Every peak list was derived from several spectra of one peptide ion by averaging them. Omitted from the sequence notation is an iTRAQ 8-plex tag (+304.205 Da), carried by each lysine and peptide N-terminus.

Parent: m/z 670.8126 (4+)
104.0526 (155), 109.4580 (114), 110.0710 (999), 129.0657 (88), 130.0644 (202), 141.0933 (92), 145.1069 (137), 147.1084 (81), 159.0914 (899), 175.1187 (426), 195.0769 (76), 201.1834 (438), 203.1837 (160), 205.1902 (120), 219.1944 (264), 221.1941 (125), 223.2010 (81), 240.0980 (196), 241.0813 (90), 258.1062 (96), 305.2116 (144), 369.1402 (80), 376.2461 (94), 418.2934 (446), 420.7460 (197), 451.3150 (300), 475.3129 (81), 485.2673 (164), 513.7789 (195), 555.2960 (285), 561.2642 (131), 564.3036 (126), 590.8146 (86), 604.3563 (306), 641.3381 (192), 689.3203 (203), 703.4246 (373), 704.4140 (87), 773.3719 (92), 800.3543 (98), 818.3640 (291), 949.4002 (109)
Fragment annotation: 175.1187 [y_1 +R], 561.2642 [y_4 +EQE], 689.3203 [y_5 +Q], 818.3640 [y_6 +E], 949.4002 [y_7 +M], 418.2934 [b_1 +I], 475.3129 [b_2 +G], 604.3563 [b_3 +E], 703.4246 [b_4 +V], 420.7460 [b_5++ +H], 485.2673 [b_6++ +E], 513.7789 [b_7++ +G], 564.3036 [b_8++ +T], 773.3719 [b_12++], 800.3543 [y_6-H2O], 555.2960 [b_8-H2O++], 590.8146 [b_9-H2O++], 641.3381 [b_10-H2O++], 240.0980 [int EQ-H2O], 258.1062 [int EQ], 104.0526 [Imm-M], 110.0710 [Imm-H], 159.0914 [Imm-W], 305.2116 [intact tag]
Candidate: IGEVHEGTATMDWMEQEQER
Estimated confidence: 99%
Runners-up: none
Chemical formula: C105[13C]7H174N31[15N]O40S2 | Monoisotopic mass: 2679.2212 Da | Share of listed intensity explained: 71% | Bond coverage: 14 of 19 | Taxon: Arabidopsis thaliana

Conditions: The sample under study is from Arabidopsis thaliana. Fragmented by HCD.